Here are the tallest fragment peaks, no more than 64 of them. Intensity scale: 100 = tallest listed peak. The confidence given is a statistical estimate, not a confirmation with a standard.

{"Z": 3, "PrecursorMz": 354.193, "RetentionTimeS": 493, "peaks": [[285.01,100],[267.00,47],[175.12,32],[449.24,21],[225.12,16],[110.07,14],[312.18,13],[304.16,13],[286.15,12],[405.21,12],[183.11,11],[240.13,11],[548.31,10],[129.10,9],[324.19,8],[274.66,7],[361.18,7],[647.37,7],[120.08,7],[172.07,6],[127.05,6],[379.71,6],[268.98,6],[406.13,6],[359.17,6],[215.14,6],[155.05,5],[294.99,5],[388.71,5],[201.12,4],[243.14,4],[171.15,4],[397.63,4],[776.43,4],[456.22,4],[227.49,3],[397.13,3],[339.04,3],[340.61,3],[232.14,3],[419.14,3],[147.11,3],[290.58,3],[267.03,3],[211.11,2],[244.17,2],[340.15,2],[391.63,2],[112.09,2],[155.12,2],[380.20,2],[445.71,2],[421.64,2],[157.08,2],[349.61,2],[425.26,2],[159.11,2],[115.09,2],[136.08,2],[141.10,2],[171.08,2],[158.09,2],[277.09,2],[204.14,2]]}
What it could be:
1) GNLEVVHHR (0.99)
Theoretical neutral mass: 1059.5574 Da | Intensity explained: 32% | From protein: Elongator complex protein 1 (ELP1, E1BBQ3) | Location: 714-722 | Protein's organism: Bos taurus
Ion assignments: 175.12 is y(1), 449.24 is y(3), 225.12 is y(3)^2, 110.07 is immonium H, 312.18 is y(2), 548.31 is y(4), 324.19 is y(5)^2, 274.66 is y(4)^2, 647.37 is y(5), 172.07 is b(2), 379.71 is y(6)-H2O^2, 155.05 is b(2)-NH3, 388.71 is y(6)^2, 776.43 is y(6), 112.09 is immonium R-NH3, 380.20 is y(6)-NH3^2, 158.09 is y(1)-NH3

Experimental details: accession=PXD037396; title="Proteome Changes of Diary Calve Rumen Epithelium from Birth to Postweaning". Species of origin: Bos taurus. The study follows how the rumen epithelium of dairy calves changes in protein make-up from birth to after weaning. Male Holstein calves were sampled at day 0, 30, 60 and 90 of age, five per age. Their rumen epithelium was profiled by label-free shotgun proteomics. Sample details: strain: Holstein; material: rumen epithelium. The peptides result from digestion with trypsin. Run on Q Exactive HF, fragmented with HCD.